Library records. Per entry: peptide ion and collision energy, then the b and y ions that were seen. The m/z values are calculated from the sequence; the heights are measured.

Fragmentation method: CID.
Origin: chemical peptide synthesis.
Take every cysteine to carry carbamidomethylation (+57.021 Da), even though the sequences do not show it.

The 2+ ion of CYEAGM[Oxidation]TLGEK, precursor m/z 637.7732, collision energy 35
276.155 19 (y2)
324.101 340 (b2)
333.177 226 (y3)
446.261 57 (y4)
453.144 509 (b3)
476.226 19 (y9 2+)
524.181 226 (b4)
547.309 151 (y5)
581.202 76 (b5)
694.344 113 (y6)
728.238 57 (b6)
751.365 717 (y7)
822.403 792 (y8)
829.286 38 (b7)
942.370 94 (b8)
951.445 1000 (y9)
999.391 19 (b9)
1114.509 38 (y10)
1128.434 94 (b10)

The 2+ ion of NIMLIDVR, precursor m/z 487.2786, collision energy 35
228.134 270 (b2)
274.187 100 (y2)
359.175 130 (b3)
389.214 90 (y3)
430.257 20 (y7 2+)
472.259 150 (b4)
502.298 200 (y4)
585.343 70 (b5)
615.382 240 (y5)
700.370 70 (b6)
746.423 1000 (y6)
799.438 10 (b7)

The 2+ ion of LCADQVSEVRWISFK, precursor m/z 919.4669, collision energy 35
294.181 67 (y2)
345.159 67 (b3)
381.213 433 (y3)
460.186 67 (b4)
468.277 33 (y7 2+)
494.297 100 (y4)
576.314 67 (y9 2+)
579.782 33 (b10 2+)
588.245 67 (b5)
672.822 267 (b11 2+)
680.377 333 (y5)
687.313 133 (b6)
689.878 767 (y11 2+)
729.364 200 (b12 2+)
747.391 100 (y12 2+)
772.880 233 (b13 2+)
774.345 167 (b7)
782.910 600 (y13 2+)
836.478 633 (y6)
846.414 333 (b14 2+)
862.925 500 (y14 2+)
903.388 600 (b8)
935.546 567 (y7)
1002.456 133 (b9)
1064.589 200 (y8)
1151.621 1000 (y9)
1158.557 433 (b10)
1250.689 400 (y10)
1344.636 167 (b11)
1378.748 200 (y11)
1457.721 667 (b12)
1493.775 133 (y12)
1544.753 300 (b13)
1564.812 233 (y13)
1691.821 233 (b14)

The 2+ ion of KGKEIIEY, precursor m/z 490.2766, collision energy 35
182.081 1000 (y1)
311.124 628 (y2)
314.219 13 (b3)
335.218 26 (b6 2+)
424.208 897 (y3)
426.229 269 (y7 2+)
443.261 410 (b4)
537.292 308 (y4)
556.345 936 (b5)
669.429 872 (b6)
798.472 564 (b7)
851.451 26 (y7)

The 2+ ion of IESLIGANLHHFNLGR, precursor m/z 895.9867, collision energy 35
330.166 58 (b3)
345.224 70 (y3)
443.250 128 (b4)
459.267 174 (y4)
554.294 23 (y9 2+)
556.334 23 (b5)
589.812 35 (y10 2+)
606.336 488 (y5)
613.356 23 (b6)
618.323 349 (y11 2+)
666.857 93 (b12 2+)
674.865 302 (y12 2+)
684.393 81 (b7)
731.407 198 (y13 2+)
743.395 860 (y6)
774.923 860 (y14 2+)
780.420 93 (b14 2+)
798.436 93 (b8)
808.931 47 (b15 2+)
839.445 93 (y15 2+)
880.454 779 (y7)
911.520 93 (b9)
993.538 233 (y8)
1048.579 430 (b10)
1107.581 326 (y9)
1178.618 198 (y10)
1185.637 291 (b11)
1235.639 1000 (y11)
1332.706 151 (b12)
1348.723 302 (y12)
1446.749 70 (b13)
1461.807 12 (y13)
1548.839 23 (y14)
1559.833 81 (b14)
1616.854 81 (b15)

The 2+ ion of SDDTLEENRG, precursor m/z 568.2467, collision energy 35
203.066 52 (b2)
232.140 21 (y2)
318.093 72 (b3)
346.183 186 (y3)
409.704 21 (y7 2+)
419.141 196 (b4)
467.217 82 (y8 2+)
475.226 381 (y4)
524.731 52 (y9 2+)
530.731 1000 (b9 2+)
532.225 402 (b5)
604.269 825 (y5)
661.268 155 (b6)
717.353 268 (y6)
790.310 93 (b7)
818.400 124 (y7)
904.353 31 (b8)
933.427 155 (y8)

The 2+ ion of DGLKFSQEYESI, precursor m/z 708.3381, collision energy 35
219.134 100 (y2)
286.140 20 (b3)
348.177 50 (y3)
414.235 60 (b4)
453.222 20 (b8 2+)
511.240 90 (y4)
534.753 100 (b9 2+)
561.303 90 (b5)
599.275 400 (b10 2+)
622.314 50 (y10 2+)
640.282 90 (y5)
642.791 1000 (b11 2+)
648.335 100 (b6)
650.825 50 (y11 2+)
768.341 70 (y6)
776.394 200 (b7)
855.373 60 (y7)
905.436 370 (b8)
1002.441 110 (y8)
1068.500 330 (b9)
1130.536 30 (y9)
1197.542 540 (b10)
1284.574 30 (b11)

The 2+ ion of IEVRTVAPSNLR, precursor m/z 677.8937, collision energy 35
243.134 10 (b2)
498.303 40 (b4)
507.296 20 (y9 2+)
556.830 1000 (y10 2+)
586.331 90 (y5)
599.351 20 (b5)
621.352 20 (y11 2+)
657.368 110 (y6)
698.420 20 (b6)
756.436 50 (y7)
769.457 90 (b7)
857.484 120 (y8)
953.541 10 (b9)
1067.584 30 (b10)
1180.668 50 (b11)

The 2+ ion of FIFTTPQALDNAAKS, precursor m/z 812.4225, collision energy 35
261.160 30 (b2)
305.182 10 (y3)
376.219 10 (y4)
408.228 40 (b3)
490.262 30 (y5)
507.764 20 (y10 2+)
509.276 30 (b4)
558.288 20 (y11 2+)
605.289 80 (y6)
610.324 100 (b5)
682.346 350 (y13 2+)
707.376 20 (b6)
718.373 40 (y7)
759.901 50 (b14 2+)
789.410 40 (y8)
835.435 10 (b7)
906.472 20 (b8)
917.469 10 (y9)
1014.521 1000 (y10)
1019.556 50 (b9)
1115.569 170 (y11)
1134.583 30 (b10)
1216.617 130 (y12)
1319.663 30 (b12)
1363.685 90 (y13)
1390.700 80 (b13)

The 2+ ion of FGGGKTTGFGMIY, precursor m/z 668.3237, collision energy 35
262.119 10 (b3)
295.165 210 (y2)
319.140 20 (b4)
426.206 20 (y3)
447.235 160 (b5)
455.725 50 (b10 2+)
483.227 220 (y4)
521.245 490 (b11 2+)
537.768 40 (y10 2+)
548.283 100 (b6)
566.279 90 (y11 2+)
577.787 960 (b12 2+)
594.790 70 (y12 2+)
630.296 30 (y5)
649.330 110 (b7)
687.317 50 (y6)
706.352 100 (b8)
788.365 50 (y7)
853.420 280 (b9)
889.412 40 (y8)
910.442 150 (b10)
1017.507 10 (y9)
1041.482 1000 (b11)
1074.529 10 (y10)
1131.550 30 (y11)
1154.566 130 (b12)